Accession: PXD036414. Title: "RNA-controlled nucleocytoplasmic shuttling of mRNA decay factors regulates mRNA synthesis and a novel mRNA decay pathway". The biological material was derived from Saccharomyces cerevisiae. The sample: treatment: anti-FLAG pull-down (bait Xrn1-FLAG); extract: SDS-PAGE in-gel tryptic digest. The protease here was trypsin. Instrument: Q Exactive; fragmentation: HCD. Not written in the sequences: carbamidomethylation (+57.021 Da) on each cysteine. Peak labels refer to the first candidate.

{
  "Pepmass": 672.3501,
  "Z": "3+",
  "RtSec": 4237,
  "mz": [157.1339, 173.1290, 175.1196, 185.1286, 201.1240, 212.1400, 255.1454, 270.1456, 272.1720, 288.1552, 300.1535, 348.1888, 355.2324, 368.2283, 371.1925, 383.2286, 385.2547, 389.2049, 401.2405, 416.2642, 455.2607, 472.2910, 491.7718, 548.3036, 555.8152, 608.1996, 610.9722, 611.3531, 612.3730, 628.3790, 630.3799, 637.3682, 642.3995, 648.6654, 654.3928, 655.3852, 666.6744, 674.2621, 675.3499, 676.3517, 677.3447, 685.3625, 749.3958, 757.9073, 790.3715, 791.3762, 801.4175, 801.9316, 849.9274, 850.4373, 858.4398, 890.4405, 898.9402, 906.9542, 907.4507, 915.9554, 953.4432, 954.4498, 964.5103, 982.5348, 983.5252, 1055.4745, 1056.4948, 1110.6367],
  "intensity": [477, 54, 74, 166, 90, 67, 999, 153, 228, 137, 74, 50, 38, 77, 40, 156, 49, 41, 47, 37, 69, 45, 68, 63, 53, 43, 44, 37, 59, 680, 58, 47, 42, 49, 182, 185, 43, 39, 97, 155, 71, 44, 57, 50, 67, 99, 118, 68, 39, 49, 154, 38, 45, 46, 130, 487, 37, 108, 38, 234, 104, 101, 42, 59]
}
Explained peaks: y3 +SNK = 348.19; y5 +SL = 548.30; y6 +H = 685.36; y9 +PSL = 982.53; y9(2+) = 491.77; y10 +K = 1110.64; y10(2+) = 555.82; y13(2+) +QM[Dioxidation]I = 757.91; y14(2+) +S = 801.42; y15(2+) +N = 858.44; y16(2+) +D = 915.96; y16(3+) = 610.97; y17(3+) +L = 648.67; b2 +AL = 185.13; b3 +D = 300.15; y9-H2O = 964.51; y13-NH3(2+) = 749.40; y15-NH3(2+) = 849.93; y16-H2O(2+) = 906.95; y16-NH3(2+) = 907.45; a2 = 157.13; prec-NH3(3+) = 666.67; int. SLS-H2O = 270.15; int. SLS = 288.16
Peptide: ALDNSQM[Dioxidation]IKPSLHSLSNK
Posterior probability: 0.85
Close rivals: nothing close
Formula: C84H143N25O30S
Precursor mass error: +6.5 ppm
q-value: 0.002
Protein match: RNA polymerase-associated protein RTF1 (RTF1, P53064)
Position in protein: 344-361
Stretches of unproven order: Q6-I8, P10-L12, S14-L15, S16-K18